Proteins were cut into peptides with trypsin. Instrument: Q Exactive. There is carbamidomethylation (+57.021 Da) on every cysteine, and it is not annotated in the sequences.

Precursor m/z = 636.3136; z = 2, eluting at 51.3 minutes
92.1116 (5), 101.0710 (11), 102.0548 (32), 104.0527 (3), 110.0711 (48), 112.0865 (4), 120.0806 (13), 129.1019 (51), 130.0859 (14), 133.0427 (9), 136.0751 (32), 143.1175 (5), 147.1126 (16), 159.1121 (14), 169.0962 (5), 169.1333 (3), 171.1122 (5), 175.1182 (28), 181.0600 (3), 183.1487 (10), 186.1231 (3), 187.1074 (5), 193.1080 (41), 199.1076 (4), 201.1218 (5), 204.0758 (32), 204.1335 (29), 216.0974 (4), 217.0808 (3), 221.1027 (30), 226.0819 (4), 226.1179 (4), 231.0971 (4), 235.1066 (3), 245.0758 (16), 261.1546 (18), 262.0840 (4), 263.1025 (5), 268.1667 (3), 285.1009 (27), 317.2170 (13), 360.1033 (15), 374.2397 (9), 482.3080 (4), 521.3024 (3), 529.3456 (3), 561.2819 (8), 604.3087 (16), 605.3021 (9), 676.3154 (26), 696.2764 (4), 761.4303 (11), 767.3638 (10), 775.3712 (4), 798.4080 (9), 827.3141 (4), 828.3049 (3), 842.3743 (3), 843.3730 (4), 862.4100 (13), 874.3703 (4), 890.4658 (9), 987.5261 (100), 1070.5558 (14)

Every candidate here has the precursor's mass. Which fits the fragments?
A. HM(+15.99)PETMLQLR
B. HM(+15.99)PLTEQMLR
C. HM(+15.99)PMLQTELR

A. A count of matched b and y ions gives 6 for A, 4 for B and 4 for C.

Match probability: 99%
Matched peaks: 987.5261 (y8), 110.0711 (immonium H), 102.0548 (immonium E), 221.1027 (b2-CH4SO), 175.1182 (y1), 285.1009 (b2), 1070.5558 (y9-CH4SO), 761.4303 (y6), 101.0710 (immonium Q), 890.4658 (y7), 112.0865 (immonium R-NH3), 529.3456 (y4), 104.0527 (immonium M)